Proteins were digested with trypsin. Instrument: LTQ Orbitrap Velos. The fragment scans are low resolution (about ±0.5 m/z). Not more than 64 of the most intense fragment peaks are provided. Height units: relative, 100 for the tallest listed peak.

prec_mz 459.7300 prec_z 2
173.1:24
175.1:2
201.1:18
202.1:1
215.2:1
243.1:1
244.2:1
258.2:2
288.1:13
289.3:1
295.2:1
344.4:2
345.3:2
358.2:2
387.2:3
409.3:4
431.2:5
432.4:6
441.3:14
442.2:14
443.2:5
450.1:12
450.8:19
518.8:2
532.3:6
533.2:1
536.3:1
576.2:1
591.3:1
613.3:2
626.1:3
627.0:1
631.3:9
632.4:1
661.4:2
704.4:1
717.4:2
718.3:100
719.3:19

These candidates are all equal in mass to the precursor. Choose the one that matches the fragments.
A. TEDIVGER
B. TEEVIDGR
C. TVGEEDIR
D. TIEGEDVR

C, i.e. TVGEEDIR.

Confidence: high
Ion assignments:
mz,ion
173.1,a2
201.1,b2
288.1,y2
387.2,b4
409.3,y7++
450.8,precursor-H2O++
532.3,y4
533.2,y4 iso1
631.3,b6
632.4,b6 iso1
661.4,y5
718.3,y6
719.3,y6 iso1